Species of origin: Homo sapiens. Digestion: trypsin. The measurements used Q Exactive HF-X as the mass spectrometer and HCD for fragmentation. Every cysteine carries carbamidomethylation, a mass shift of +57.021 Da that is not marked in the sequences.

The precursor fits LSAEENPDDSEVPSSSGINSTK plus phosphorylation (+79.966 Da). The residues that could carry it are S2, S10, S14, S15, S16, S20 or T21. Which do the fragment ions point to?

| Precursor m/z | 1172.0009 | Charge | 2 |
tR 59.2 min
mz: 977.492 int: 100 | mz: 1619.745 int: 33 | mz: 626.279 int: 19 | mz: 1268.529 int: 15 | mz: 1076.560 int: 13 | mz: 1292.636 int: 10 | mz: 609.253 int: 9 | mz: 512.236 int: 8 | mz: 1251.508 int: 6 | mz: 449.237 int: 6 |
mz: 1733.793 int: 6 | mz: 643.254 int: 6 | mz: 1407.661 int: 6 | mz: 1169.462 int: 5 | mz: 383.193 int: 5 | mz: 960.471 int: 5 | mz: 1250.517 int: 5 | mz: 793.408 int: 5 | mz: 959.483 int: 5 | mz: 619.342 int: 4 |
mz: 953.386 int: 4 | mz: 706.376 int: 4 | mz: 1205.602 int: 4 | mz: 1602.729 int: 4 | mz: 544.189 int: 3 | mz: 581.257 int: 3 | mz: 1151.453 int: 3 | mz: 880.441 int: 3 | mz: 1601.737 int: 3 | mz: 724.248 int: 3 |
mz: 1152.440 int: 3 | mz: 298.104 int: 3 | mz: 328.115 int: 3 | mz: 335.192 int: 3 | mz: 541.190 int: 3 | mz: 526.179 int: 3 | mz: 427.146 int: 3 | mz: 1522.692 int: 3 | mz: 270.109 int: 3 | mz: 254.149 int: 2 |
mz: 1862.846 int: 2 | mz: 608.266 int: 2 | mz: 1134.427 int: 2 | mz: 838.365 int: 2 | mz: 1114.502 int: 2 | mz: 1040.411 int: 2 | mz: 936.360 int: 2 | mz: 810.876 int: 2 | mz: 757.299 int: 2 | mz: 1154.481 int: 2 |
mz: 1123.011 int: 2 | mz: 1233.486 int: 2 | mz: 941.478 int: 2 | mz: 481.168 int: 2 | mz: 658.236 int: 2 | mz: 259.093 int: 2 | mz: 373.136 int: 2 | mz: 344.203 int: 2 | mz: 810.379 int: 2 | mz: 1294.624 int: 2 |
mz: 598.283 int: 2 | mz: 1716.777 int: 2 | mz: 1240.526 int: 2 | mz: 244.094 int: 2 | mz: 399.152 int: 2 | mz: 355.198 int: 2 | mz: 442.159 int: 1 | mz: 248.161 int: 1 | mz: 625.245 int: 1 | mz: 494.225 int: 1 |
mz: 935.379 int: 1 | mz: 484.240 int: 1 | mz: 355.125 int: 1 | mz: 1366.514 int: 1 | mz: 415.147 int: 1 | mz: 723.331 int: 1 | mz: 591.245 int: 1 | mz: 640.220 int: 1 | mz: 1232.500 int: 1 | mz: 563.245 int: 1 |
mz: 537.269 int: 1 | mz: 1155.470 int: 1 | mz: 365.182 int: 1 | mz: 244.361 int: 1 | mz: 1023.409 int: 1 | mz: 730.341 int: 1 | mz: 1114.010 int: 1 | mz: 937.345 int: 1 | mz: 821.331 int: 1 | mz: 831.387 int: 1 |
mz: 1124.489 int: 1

The ions y13+ at 1292.636, y16+ at 1619.745 and y17+ at 1733.793 fit S2 and not S10. Judged by y10+ at 977.492, y11+ at 1076.560 and y16+ at 1619.745, the fit is to S2 and not to S14. The ions y10+ at 977.492, y11+ at 1076.560 and y16+ at 1619.745 fit S2 and not S15. S2 is the site: LS[+79.9663]AEENPDDSEVPSSSGINSTK.

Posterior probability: 99%
Fragment assignments: y2+ +TK = 248.161 | y3+ +S = 335.192 | y4+ +N = 449.237 | y6+ +GI = 619.342 | y7+ +S = 706.376 | y8+ +S = 793.408 | y9+ +S = 880.441 | y10+ +P = 977.492 | y11+ +V = 1076.560 | y12+ +E = 1205.602 | y13+ +S = 1292.636 | y14+ +D = 1407.661 | y15+ +D = 1522.692 | y16+ +P = 1619.745 | y16++ = 810.379 | y17+ +N = 1733.793 | y18+ +E = 1862.846 | b4+ = 481.168 | b12+ = 1366.514 | y10-H2O+ = 959.483 | y10-NH3+ = 960.471 | y16-H2O+ = 1601.737 | y16-NH3+ = 1602.729 | y17-NH3+ = 1716.777 | b3-H3PO4+ = 254.149 | b4-H3PO4+ = 383.193 | b5-H3PO4+ = 512.236 | b6-H3PO4+ = 626.279 | b7-H3PO4+ = 723.331 | b8-H3PO4+ = 838.365 | b9-H3PO4+ = 953.386 | b10-H3PO4+ = 1040.411 | b11-H3PO4+ = 1169.462 | b12-H3PO4+ = 1268.529 | prec-H3PO4++ = 1123.011 | EN internal = 244.094 | EE internal = 259.093 | PDD internal = 328.115 | EEN-H2O internal = 355.125 | EEN internal = 373.136 | PDDS internal = 415.147 | NPDD internal = 442.159 | PDDSE internal = 544.189 | PDDSEV internal = 643.254 | y16++ 13C = 810.876